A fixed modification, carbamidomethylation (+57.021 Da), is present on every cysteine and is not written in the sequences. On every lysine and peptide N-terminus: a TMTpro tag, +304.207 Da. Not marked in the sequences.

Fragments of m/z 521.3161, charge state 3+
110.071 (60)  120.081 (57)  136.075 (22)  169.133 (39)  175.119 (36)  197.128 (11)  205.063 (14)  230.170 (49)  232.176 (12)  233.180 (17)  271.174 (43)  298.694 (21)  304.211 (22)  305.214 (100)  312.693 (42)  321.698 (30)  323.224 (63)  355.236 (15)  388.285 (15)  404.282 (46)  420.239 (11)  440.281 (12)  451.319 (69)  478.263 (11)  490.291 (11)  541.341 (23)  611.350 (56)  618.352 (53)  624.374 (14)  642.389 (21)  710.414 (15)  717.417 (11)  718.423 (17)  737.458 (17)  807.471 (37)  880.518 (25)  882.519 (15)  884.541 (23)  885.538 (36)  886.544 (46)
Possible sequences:
1. VHTIPVCK 0.99
Precursor error: -2.7 ppm
Explained intensity: 46%
Backbone bonds with an ion: 7 of 7
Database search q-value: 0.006
From protein: cGMP-specific 3',5'-cyclic phosphodiesterase (PDE5A, O76074)
Neutral mass: 1560.926 Da
Marked peaks: y1 (451.319); y2 (611.350); y3 (710.414); y4 (807.471); b1 (404.282); b2 (541.341); b2²⁺ (271.174); b3 (642.389); b3²⁺ (321.698); b3-H2O (624.374); b3-H2O²⁺ (312.693); b4-H2O (737.458); immonium H (110.071); cleaved tag (305.214)

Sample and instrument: The sample analysed here came from Homo sapiens. Digestion was done with trypsin. Precursors were fragmented using HCD; instrument: Orbitrap Exploris 480.